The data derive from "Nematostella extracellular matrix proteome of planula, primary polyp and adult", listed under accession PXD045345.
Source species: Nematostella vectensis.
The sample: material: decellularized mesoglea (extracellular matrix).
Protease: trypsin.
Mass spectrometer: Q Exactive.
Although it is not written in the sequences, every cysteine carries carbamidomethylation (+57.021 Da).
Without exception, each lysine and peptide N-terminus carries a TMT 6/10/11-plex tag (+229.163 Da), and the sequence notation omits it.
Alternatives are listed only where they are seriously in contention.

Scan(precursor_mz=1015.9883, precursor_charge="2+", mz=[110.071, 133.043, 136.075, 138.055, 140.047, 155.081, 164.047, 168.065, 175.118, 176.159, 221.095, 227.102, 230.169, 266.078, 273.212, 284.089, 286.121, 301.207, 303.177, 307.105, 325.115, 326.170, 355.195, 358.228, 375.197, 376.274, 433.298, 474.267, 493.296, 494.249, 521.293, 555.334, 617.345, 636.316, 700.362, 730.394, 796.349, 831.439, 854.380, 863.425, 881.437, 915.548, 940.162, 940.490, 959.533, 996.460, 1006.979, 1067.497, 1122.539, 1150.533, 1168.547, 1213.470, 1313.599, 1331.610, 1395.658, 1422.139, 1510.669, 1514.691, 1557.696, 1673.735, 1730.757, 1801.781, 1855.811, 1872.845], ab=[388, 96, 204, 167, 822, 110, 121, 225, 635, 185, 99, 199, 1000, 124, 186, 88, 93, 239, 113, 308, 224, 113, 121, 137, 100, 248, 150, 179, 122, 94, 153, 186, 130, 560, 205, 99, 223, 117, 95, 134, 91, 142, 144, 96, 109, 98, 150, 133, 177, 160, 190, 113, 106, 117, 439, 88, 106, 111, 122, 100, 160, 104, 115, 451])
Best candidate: AGYDCLSATYPEVAER
Confidence: 99%
Other possibilities: -
Theoretical neutral mass: 2029.9618 Da | Matched intensity: 53% | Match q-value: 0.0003 | Source protein: DUF885 domain-containing protein (NEMVEDRAFT_v1g212808, A7SIJ5) | Taxon: Nematostella vectensis | Observed mass: 2029.962 Da
Fragment annotation: {"133.043": "imm(C(cam))", "136.075": "imm(Y)", "175.118": "y_1", "227.102": "int(PE)", "230.169": "cleaved tag", "273.212": "a_1", "301.207": "b_1", "326.170": "int(PEV)", "358.228": "b_2", "375.197": "y_3", "474.267": "y_4", "493.296": "a_3", "521.293": "b_3", "636.316": "b_4", "700.362": "y_6", "796.349": "b_5", "863.425": "y_7", "996.460": "b_7", "1006.979": "precursor-H2O++", "1067.497": "b_8", "1122.539": "y_10", "1150.533": "b_9-H2O", "1168.547": "b_9", "1313.599": "b_10-H2O", "1331.610": "b_10", "1395.658": "y_12", "1510.669": "y_13", "1557.696": "b_12", "1673.735": "y_14", "1730.757": "y_15"}